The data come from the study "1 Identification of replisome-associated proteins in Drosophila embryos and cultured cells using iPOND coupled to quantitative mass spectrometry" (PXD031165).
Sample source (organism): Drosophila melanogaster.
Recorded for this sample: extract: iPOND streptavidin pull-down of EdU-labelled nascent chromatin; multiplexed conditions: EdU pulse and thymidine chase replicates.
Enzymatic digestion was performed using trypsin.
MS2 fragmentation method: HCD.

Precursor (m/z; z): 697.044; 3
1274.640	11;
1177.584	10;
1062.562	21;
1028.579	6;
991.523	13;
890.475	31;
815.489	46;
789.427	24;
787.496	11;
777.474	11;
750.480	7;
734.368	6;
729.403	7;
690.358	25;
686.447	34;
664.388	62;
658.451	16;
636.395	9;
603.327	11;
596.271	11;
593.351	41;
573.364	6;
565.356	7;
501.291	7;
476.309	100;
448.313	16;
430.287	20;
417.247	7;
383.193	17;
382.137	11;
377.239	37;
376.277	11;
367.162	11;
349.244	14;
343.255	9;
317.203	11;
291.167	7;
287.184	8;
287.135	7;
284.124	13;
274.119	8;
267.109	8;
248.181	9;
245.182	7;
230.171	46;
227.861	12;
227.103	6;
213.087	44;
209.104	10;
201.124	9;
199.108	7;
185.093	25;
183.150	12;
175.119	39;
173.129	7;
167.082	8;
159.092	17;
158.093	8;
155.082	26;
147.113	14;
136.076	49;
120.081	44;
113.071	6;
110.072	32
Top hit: (tmt)-FVPLEPDATTVSWLER [99%]
Mods: a TMT 6/10/11-plex tag on the N-terminus
Elemental formula: C94[13C]4H150N21[15N]O28
Calculated mass: 2088.1094 Da
Cleavages seen: 14 of 15
Source protein: GH17155p (Mettl9, Q9W1H1)
Location: 47-62
Precursor neutral mass: 2088.110 Da
Order taken from the database: L14-E15
Assigned peaks:
- y_1, 175.119
- y_3, 417.247
- y_4, 603.327
- y_5, 690.358
- y_6, 789.427
- y_7, 890.475
- y_8, 991.523
- y_9, 1062.562
- y_10, 1177.584
- y_11, 1274.640
- b_1, 377.239
- b_2, 476.309
- b_3, 573.364
- b_4, 686.447
- b_5, 815.489
- y_1-NH3, 158.093
- y_2-NH3, 287.135
- a_1, 349.244
- a_2, 448.313
- a_4, 658.451
- a_5, 787.496
- int TV-CO, 173.129
- int PD-CO, 185.093
- int EP-CO, 199.108
- int TV, 201.124
- int PD, 213.087
- int EP, 227.103
- int SW, 274.119
- int PDA, 284.124
- immonium F, 120.081
- immonium W, 159.092
- cleaved tag, 230.171